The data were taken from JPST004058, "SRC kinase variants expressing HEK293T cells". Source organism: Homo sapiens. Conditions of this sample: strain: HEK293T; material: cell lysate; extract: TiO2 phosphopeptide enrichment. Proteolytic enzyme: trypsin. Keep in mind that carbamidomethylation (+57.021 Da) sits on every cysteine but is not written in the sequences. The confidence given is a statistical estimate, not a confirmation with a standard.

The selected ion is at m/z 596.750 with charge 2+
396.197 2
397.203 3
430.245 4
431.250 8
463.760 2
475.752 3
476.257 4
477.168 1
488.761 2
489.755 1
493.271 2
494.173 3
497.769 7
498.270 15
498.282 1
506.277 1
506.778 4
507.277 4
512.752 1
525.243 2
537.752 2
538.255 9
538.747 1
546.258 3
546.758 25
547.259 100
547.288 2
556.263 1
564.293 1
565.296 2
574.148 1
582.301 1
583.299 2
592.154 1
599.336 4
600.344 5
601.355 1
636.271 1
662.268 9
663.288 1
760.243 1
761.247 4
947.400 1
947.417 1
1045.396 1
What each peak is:
* 547.259 = y4+
* 761.247 = b7+
* 663.288 = b7-H3PO4+
Interpretation: AS[Phospho]AAHQDWAR
Estimated confidence: uncertain
Close rivals: -